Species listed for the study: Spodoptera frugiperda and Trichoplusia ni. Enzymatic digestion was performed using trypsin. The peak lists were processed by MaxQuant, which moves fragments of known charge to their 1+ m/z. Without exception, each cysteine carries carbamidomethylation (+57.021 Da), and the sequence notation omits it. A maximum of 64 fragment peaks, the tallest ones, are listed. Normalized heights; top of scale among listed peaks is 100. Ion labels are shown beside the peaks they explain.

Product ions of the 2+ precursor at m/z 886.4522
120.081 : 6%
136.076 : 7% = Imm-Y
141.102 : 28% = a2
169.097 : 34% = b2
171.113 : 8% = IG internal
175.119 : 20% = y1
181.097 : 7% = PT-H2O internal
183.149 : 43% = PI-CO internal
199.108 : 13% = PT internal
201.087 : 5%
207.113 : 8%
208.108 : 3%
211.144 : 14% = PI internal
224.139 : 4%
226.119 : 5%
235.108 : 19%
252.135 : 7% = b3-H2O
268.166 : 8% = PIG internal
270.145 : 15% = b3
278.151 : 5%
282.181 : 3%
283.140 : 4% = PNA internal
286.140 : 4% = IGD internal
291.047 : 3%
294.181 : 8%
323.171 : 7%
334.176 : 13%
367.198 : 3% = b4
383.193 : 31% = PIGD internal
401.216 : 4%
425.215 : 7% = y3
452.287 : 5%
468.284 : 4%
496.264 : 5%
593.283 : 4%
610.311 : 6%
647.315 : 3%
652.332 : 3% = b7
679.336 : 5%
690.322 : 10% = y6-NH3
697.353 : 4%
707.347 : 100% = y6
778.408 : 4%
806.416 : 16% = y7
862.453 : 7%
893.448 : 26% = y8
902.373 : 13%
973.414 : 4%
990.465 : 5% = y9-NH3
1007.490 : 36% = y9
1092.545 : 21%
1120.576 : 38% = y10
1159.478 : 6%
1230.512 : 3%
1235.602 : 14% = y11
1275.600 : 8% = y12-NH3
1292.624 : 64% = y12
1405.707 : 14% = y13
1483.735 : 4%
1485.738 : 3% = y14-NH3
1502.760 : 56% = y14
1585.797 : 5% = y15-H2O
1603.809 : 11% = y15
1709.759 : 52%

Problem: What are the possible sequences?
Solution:
1) APTPIGDLNSVPNASYR [0.99]